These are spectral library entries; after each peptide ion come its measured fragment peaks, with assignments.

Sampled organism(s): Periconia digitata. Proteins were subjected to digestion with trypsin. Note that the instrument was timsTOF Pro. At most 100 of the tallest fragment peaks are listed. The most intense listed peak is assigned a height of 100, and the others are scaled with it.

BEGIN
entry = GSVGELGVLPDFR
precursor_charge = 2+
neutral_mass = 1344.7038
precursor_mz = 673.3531
M/Z	Relative intensity [%]	assignment
208.496	1
286.143	2
309.152	1
322.181	4	y2
357.172	2	GELG internal
373.168	1	SVGE internal
384.182	2
413.186	3
414.231	1
417.181	1
422.158	1
430.187	3	b5
455.165	1
459.217	1
480.238	2
498.270	2
513.278	1
516.286	3
525.268	6	b6-H2O
528.179	1
534.261	25	y4
543.277	4	b6
552.784	1
555.304	3
564.269	1
569.320	2
578.279	1
579.384	1
582.282	4	b7-H2O
584.772	2
585.274	4
593.778	18
600.296	4	b7
603.240	2
605.786	1
647.347	31	y5
671.366	3	a8
681.350	7	b8-H2O
699.364	9	b8
707.290	2
713.385	1
724.377	10
746.414	13	y6
780.349	2
784.470	1
785.368	1
801.701	1
803.435	67	y7
804.528	3
812.445	7	b9
823.354	4
838.358	2
854.368	4
888.440	2
889.326	2
913.470	1
916.520	38	y8
956.477	1
974.473	4
975.477	10
986.359	1
1029.583	3
1045.560	8	y9
1089.508	2
1090.504	5
1102.581	22	y10
1173.530	1
1187.559	100
1188.214	1
1193.565	2
1201.645	3	y11
1283.607	2
1309.686	3
1327.691	5
1346.664	17
1708.727	1
END
Assignment confidence: 99%

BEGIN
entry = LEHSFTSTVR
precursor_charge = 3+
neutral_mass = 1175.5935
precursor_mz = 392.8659
M/Z	Relative intensity [%]	assignment
119.016	4
244.162	11
249.092	10
252.095	4
264.647	4
270.142	4
282.138	3
284.643	4
293.648	14
296.153	5
308.171	4
312.657	4
318.140	6
326.158	5
355.610	3
369.219	25
375.231	25	y3
380.190	17	b3
382.135	6
387.273	4
411.220	7
413.175	6
426.241	19
428.276	6
431.229	8
439.229	7	a4
444.249	22	y4-H2O
445.230	6	y4-NH3
449.210	9	b4-H2O
449.724	14
451.462	4
455.205	5
459.233	7	y8-NH3^2+
462.262	100	y4
467.218	20	b4
473.208	12	HSFT internal
482.234	9
483.190	5
484.248	12
495.255	7
532.767	6
533.200	13
537.251	9
541.239	14
542.323	30
545.281	8
547.352	4
556.245	7
558.346	6
559.247	7
563.311	61	y5
565.305	4
566.241	5
568.277	8
570.282	4
578.269	4
584.252	7
587.292	7
590.288	8
596.286	34	b5-H2O
605.257	4
614.288	23	b5
626.250	6
637.245	6
648.359	5
653.256	6
654.371	4
656.392	5
662.288	5
666.344	3
670.312	42
671.276	14
671.364	5
673.338	4
674.316	30
687.353	83
692.368	8	y6-H2O
697.315	10	b6-H2O
707.284	17
710.381	15	y6
713.371	5
715.224	4
715.326	4	b6
720.361	4
761.380	15
767.342	15
779.398	30	y7-H2O
784.369	6	b7-H2O
785.361	28
797.413	45	y7
843.390	6
907.512	11
935.447	15
961.452	9
1001.408	7
1028.470	15
1046.445	10
1055.569	6
1117.500	7
2397.245	4
END
Assignment confidence: 99%

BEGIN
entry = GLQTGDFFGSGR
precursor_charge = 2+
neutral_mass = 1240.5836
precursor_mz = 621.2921
M/Z	Relative intensity [%]	assignment
270.106	3
330.172	2
345.596	2
346.159	2
354.142	2
358.152	2
367.112	5
369.184	2
376.184	4
385.132	3
402.370	2
414.158	3
415.150	2
426.732	2
439.728	2
461.681	2
464.224	2
468.226	6
471.177	3
472.713	2
478.696	2
480.171	2
485.246	2
496.170	2
500.767	2
507.778	2
511.559	8
521.222	3
523.254	17	y5
528.737	2
537.242	6
539.640	2
540.248	2
543.318	2
547.227	2
552.284	2
562.770	2
589.253	3
598.304	2
599.314	4
602.757	2
609.387	3
610.833	2
618.276	2
623.303	2
636.342	5
651.266	3
654.336	3
659.240	2
669.353	3
670.321	17	y6
691.339	2
696.291	4
701.369	6
709.376	2
715.276	2
716.030	3
732.883	3
741.914	2
755.399	5
756.397	27
765.336	2
768.299	4
785.350	22	y7
798.418	3
813.203	2
825.369	2
842.372	73	y8
842.577	2
852.455	5
867.269	2
878.404	2
890.476	2
907.505	2
915.407	2
925.405	6	y9-H2O
928.484	3
942.463	2
943.171	2
943.419	100	y9
946.211	3
971.390	4
975.430	3
999.404	2
1007.491	10
1010.454	10	b10
1036.520	14
1053.464	40	y10-H2O
1057.502	3
1058.504	7
1063.450	2
1071.279	2
1071.477	32	y10
1128.539	9
1205.552	14
1212.506	4
1215.578	3
1223.564	26
1225.582	7
1241.553	15
END
Assignment confidence: 99%

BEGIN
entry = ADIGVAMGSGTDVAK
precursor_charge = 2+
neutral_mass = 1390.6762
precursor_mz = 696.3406
M/Z	Relative intensity [%]	assignment
203.325	1
223.472	1
239.458	1
243.149	1
269.104	2
270.173	1
286.136	3	DIG internal
340.165	1
343.158	3
354.192	1
357.173	14	b4
367.776	1
385.198	3
393.220	1
396.188	1
400.214	1
410.231	2
414.257	1
428.246	11	a5
431.243	3
433.701	2
438.231	1	b5-H2O
456.242	21	b5
467.274	1
469.220	2
482.248	1
499.282	10	a6
503.620	2
518.258	2	y11^2+
527.274	17	b6
538.263	1
545.235	6
547.268	2
559.249	6
566.293	1
574.224	1
582.338	3
587.267	6
589.400	2
590.302	9
596.283	2
606.754	1
613.292	2
616.285	2
620.238	1
625.278	2
629.248	1
630.314	2
632.776	2
647.425	2
658.315	9	b7
660.326	3
662.923	3
667.305	1
671.326	2
672.839	2
677.342	12	y7
679.962	1
687.833	3	precursor-NH3^2+
699.347	1
700.286	1
702.325	1
715.342	1	b8
716.332	2
718.343	3
734.362	80	y8
734.687	1
737.812	2
759.381	1
763.329	2
784.360	1	b9-H2O
802.370	1	b9
804.388	3
808.338	1
818.358	2
823.440	2
829.376	2
833.046	2
845.363	1
847.408	1
857.380	2
863.474	5
865.402	80	y9
867.403	7
918.442	1
936.439	100	y10
938.442	11
940.461	2
972.515	1
1035.507	13	y11
1044.509	2
1060.432	2
1075.533	1
1092.529	42	y12
1112.603	2
1205.618	19	y13
1336.680	1
1373.655	10
1389.759	4
1391.678	20	precursor
END
Assignment confidence: 99%

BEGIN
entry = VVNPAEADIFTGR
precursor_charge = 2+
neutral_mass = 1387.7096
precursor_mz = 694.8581
M/Z	Relative intensity [%]	assignment
232.137	1	y2
248.161	1
249.081	1
265.130	1
272.148	1
283.128	1
298.096	1
313.184	7	b3
314.181	2
392.167	3
480.251	6	y4
483.212	3
513.209	1
524.751	1
541.245	2
543.720	1
546.224	2
553.682	1
565.289	5
578.783	2
593.336	6	y5
596.292	5
597.266	3
598.245	4
604.317	1
611.314	3
629.273	1
645.315	2	y12^2+
650.676	1
657.835	1
662.834	1
673.796	4
681.303	2
686.346	7	precursor-NH3^2+
686.785	2
708.359	11	y6
711.340	5
743.441	1
744.368	2
760.334	2
779.399	19	y7
842.375	1
856.403	1
908.440	17	y8
919.239	1
937.327	2
979.478	13	y9
989.473	1
1058.499	2
1060.514	2
1073.988	1
1076.529	100	y10
1088.465	1
1152.487	2
1173.581	8
1189.340	2
1190.566	81	y11
1203.550	1
1300.636	3
1388.686	40
END
Assignment confidence: 99%